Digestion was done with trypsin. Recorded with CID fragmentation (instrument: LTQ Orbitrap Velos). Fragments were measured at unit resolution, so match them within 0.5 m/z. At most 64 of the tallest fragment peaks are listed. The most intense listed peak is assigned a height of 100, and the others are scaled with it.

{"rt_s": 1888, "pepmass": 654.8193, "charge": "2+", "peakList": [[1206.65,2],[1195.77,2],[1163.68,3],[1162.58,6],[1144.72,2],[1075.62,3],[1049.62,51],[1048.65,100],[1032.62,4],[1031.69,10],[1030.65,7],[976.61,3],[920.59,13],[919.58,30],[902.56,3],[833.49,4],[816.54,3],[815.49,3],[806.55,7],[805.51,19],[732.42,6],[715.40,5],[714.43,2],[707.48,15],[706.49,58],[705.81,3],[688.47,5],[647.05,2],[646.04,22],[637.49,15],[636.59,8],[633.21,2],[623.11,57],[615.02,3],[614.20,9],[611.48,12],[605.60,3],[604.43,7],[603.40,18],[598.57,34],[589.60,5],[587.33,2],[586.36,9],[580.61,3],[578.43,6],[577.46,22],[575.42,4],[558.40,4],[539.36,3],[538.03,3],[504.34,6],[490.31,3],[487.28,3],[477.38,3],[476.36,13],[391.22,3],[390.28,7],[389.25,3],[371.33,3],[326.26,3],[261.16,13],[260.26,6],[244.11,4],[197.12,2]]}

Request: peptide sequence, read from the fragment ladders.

The precursor is at m/z 654.8193, its charge is 2+, and its neutral mass is 1307.624 Da.

y-ion series, C-terminus onward, starting at 19.018 (water plus a proton):
y2 260.26: +241.24 = a gap that may be K/Q + L/I (this step gives no order)
y3 389.25: +128.99 = E
y4 476.36: +87.11 = S
y5 577.46: +101.10 = T
y6 706.49: +129.03 = E
y7 805.51: +99.02 = V
y8 919.58: +114.07 = N
y9 1048.65: +129.07 = E
y10 1195.77: +147.12 = possibly F, or M(+15.99)
Remaining mass between the last y ion and MH+: 112.86 = L/I

b ladder from the N-terminus, baseline proton = 1.007:
b2 261.16: +260.15 = a gap that may be E + M, or F + L/I, or L/I + M(+15.99), or P + Y (this step gives no order)
b3 390.28: +129.12 = E
b4 504.34: +114.06 = N
b5 603.40: +99.06 = V
b6 732.42: +129.02 = E
b7 833.49: +101.07 = T
b? 1162.58: +329.09 = a gap (residues unknown)
Remainder from the last b ion to MH+ minus water: 128.04 = K/Q

Given the precursor mass, the b ion at 1162.58 and the y ion at 260.26 break bonds that are 113.20 apart: L/I

Combined: L<147.12>ENVETSEL(K/Q). These steps give only the mass of each gap. I and L are not distinguished.

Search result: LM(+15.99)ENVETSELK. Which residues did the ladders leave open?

147.12 = M(+15.99) (calculated 147.035)
The peptide's calculated mass is 1307.628 Da.

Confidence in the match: 99%
Interpreted peaks: 1048.65: y9, 706.49: y6, 598.57: y10 2+, 919.58: y8, 646.04: prec-H2O 2+, 577.46: y5, 805.51: y7, 603.40: b5, 707.48: y6 13C, 261.16: b2, 476.36: y4, 1031.69: y9-NH3 or b9-H2O, 586.36: b5-NH3, 390.28: b3, 806.55: y7 13C, 1030.65: y9-H2O, 604.43: b5 13C, 1162.58: b10, 578.43: y5 13C, 732.42: b6, 504.34: b4, 260.26: y2, 688.47: y6-H2O, 715.40: b6-NH3, 833.49: b7, 575.42: a5, 1163.68: b10 13C, 487.28: b4-NH3, 816.54: b7-NH3, 389.25: y3, 815.49: b7-H2O, 391.22: b3 13C, 477.38: y4 13C, 371.33: y3-H2O, 1195.77: y10, 587.33: b5-NH3 13C, 1144.72: b10-H2O, 714.43: b6-H2O